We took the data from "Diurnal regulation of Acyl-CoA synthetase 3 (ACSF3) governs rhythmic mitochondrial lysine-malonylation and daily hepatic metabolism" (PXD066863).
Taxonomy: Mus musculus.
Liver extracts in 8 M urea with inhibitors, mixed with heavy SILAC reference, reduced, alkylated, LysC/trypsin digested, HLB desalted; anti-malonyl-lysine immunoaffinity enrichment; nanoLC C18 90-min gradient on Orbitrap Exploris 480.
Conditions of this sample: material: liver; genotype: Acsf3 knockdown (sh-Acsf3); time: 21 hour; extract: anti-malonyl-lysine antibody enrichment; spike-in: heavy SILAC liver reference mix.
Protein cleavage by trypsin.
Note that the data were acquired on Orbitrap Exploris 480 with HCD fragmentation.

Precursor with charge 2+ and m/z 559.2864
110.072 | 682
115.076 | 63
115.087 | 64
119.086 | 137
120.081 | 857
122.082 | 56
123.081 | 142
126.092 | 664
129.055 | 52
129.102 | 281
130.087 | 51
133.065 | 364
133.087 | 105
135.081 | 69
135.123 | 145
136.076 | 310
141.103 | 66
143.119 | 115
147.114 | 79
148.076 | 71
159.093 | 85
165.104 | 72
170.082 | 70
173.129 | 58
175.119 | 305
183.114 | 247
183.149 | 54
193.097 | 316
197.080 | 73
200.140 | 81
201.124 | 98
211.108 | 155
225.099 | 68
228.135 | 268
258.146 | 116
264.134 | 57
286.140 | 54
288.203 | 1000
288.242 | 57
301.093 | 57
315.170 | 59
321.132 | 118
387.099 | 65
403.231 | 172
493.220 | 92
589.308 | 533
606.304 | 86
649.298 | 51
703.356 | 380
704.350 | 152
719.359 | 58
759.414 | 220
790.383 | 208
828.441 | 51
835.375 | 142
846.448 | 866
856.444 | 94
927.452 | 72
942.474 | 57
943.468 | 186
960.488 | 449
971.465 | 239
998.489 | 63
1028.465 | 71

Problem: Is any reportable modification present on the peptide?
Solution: Reportable modification: yes; malonylation on K4.

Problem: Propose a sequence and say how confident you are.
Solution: LNSK[Malonyl]WDLR (confidence 0.99)

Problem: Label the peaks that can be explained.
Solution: 175.119 -> y1+ | 288.203 -> y2+ | 403.231 -> y3+ | 589.308 -> y4+ | 228.135 -> b2+ | 315.170 -> b3+ | 211.108 -> b2-NH3+ | 200.140 -> a2+ | 159.093 -> Imm-W

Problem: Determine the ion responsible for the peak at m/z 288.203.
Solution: At m/z 288.203 the ion is y2+, which denotes the last 2 residues (LR), charge 1+.

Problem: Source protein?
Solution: T-complex protein 1 subunit theta (Cct8, P42932), residues 315 to 322; the same sequence is also encoded elsewhere (other genes: 1).

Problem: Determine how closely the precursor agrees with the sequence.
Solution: The calculated m/z comes out at 559.2855, for an error of +1.7 ppm.